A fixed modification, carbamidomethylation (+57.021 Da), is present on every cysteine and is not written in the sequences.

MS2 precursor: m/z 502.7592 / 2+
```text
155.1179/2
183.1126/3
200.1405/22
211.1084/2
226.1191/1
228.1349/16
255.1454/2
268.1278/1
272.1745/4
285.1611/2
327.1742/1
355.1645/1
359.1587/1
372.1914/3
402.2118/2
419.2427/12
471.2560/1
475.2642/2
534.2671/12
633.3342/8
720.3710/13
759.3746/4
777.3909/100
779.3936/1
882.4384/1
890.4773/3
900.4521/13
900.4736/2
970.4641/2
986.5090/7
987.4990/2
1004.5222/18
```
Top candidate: NLGSVDFPR (confidence 99%)
PTMs: none
Formula: C44H69N13O14
Calculated mass: 1003.5087 Da
Precursor mass error: -4.8 ppm
Matched intensity: 85%
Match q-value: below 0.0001
Peak identities: y7 = 777.39 | a2 = 200.14 | p = 1004.52 | b2 = 228.13 | y6 = 720.37 | y4 = 534.27 | y3 = 419.24 | y5 = 633.33 | y7-H2O = 759.37 | y2 = 272.17 | y8 = 890.48 | b4 = 372.19 | y2-NH3 = 255.15 | b3 = 285.16 | b2-NH3 = 211.11 | y3-NH3 = 402.21 | b4-NH3 = 355.16 | b3-NH3 = 268.13 | b5 = 471.26 | int GSVD = 359.16

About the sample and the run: The enzyme used for digestion was trypsin.